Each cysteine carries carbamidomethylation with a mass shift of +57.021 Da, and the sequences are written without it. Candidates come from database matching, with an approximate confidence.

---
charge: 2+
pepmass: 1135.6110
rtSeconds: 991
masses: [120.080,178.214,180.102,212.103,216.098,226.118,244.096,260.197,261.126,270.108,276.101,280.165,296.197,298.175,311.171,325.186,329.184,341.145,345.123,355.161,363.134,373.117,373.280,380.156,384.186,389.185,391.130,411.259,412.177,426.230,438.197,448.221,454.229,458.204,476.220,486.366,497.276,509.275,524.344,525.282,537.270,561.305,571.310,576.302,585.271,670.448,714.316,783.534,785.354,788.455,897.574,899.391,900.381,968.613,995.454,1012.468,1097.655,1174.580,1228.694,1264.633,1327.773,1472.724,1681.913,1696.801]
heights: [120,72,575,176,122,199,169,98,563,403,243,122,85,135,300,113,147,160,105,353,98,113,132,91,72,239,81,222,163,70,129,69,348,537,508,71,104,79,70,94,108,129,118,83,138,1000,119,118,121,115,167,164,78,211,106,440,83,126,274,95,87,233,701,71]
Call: LM[Oxidation]QSLPQEVMEANLPSILLK (secure)
Modified residues: oxidation on M2
Elemental formula: C100H172N24O31S2
Calculated monoisotopic mass: 2269.2062 Da
Precursor mass error: +0.6 ppm
Intensity explained: 57%
Backbone bonds with an ion: 14 of 19
Observed mass: 2269.207 Da
Annotated peaks: y2 at 260.20, y3 at 373.28, y4 at 486.37, y6 at 670.45, y7 at 783.53, y8 at 897.57, y9 at 968.61, y10 at 1097.66, y11 at 1228.69, y12 at 1327.77, y15 at 1681.91, b2 at 261.13, b3 at 389.19, b4 at 476.22, b3-CH4SO at 325.19, b4-H2O at 458.20, a4 at 448.22, internal SLP-H2O at 280.17, internal SLP at 298.18, internal QSL-H2O at 311.17, internal QSL at 329.18, internal M[Oxidation]QS-H2O at 345.12, internal PQE at 355.16, internal M[Oxidation]QS at 363.13, internal LPSI at 411.26, internal PQEV at 454.23, internal PSILL at 524.34, internal PQEVM at 585.27, internal PQEVME at 714.32

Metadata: Peptides were generated by digestion with trypsin. MS/MS acquired on Orbitrap Fusion Lumos.